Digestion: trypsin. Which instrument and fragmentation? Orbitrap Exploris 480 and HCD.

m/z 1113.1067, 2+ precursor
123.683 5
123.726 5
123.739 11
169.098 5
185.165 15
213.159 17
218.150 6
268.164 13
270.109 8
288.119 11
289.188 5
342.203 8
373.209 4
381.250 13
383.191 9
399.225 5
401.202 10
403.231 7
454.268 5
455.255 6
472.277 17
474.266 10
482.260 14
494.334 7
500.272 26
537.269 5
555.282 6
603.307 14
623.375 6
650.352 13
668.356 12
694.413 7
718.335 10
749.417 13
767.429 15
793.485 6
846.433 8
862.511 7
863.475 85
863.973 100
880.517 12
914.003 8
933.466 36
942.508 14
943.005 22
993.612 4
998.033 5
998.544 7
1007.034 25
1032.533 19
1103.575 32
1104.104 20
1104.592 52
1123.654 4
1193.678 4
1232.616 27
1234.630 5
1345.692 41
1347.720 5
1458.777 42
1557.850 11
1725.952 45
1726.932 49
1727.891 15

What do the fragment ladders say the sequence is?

At charge 2+, a precursor m/z of 1113.1067 gives a neutral mass of 2224.199 Da.

y ions read from the C-terminal end; the starting point is water plus a proton (19.018):
y2 218.150: +199.132 = a mass that would fit A + K
y3 289.188: +71.038 = A
y4 403.231: +114.043 = N
y5 474.266: +71.035 = A
y6 603.307: +129.041 = E
y7 718.335: +115.028 = D
y8 846.433: +128.098 = K
y9 933.466: +87.033 = S
y10 1032.533: +99.067 = V
y11 1103.575: +71.042 = A
y12 1232.616: +129.041 = E
y13 1345.692: +113.076 = L/I
y14 1458.777: +113.085 = L/I
y15 1557.850: +99.073 = V
y17 1725.952: +168.102 = a mass that would fit A + P
From the last y ion up to MH+: 499.25 = an unassigned stretch

The b ladder begins at 1.007 (a proton) and is read from the N-terminus:
b2 213.159: +212.152 = a mass that would fit L/I + V
b3 342.203: +129.044 = E
b4 399.225: +57.022 = G
b5 500.272: +101.047 = T
b7 668.356: +168.084 = a mass that would fit A + P
b8 767.429: +99.073 = V
b9 880.517: +113.088 = L/I
b10 993.612: +113.095 = L/I
b12 1193.678: +200.066 = a mass that would fit A + E, or C + P

Sequence with mass gaps: [gap 212.152]EGT[gap 168.084]VLLEAVSKDEANA[gap 199.132]. Read L as L or I.

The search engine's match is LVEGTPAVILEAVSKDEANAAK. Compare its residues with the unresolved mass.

212.152: LV, 212.152 by calculation
168.084: PA, 168.090 by calculation
199.132: AK, 199.132 by calculation
Its calculated mass is 2224.195 Da, and the precursor gives 2224.199.

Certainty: 99%
Annotated peaks:
m/z 218.150: y2
m/z 289.188: y3
m/z 403.231: y4
m/z 474.266: y5
m/z 603.307: y6
m/z 718.335: y7
m/z 846.433: y8
m/z 933.466: y9
m/z 1032.533: y10
m/z 1103.575: y11
m/z 1232.616: y12
m/z 1345.692: y13
m/z 1458.777: y14
m/z 1557.850: y15
m/z 1725.952: y17
m/z 863.475: y17(2+)
m/z 914.003: y18(2+)
m/z 942.508: y19(2+)
m/z 1007.034: y20(2+)
m/z 213.159: b2
m/z 342.203: b3
m/z 399.225: b4
m/z 500.272: b5
m/z 668.356: b7
m/z 767.429: b8
m/z 880.517: b9
m/z 993.612: b10
m/z 1193.678: b12
m/z 998.033: y20-18(2+)
m/z 482.260: b5-18
m/z 650.352: b7-18
m/z 749.417: b8-18
m/z 862.511: b9-18
m/z 185.165: a2
m/z 472.277: a5
m/z 1104.104: precursor-18(2+)
m/z 1104.592: precursor-17(2+)
m/z 169.098: internal PA
m/z 268.164: internal PAV
m/z 270.109: internal EGT-18
m/z 288.119: internal EGT
m/z 381.250: internal PAVI
m/z 494.334: internal PAVIL
m/z 623.375: internal PAVILE
m/z 863.973: y17(2+) iso1
m/z 943.005: y19(2+) iso1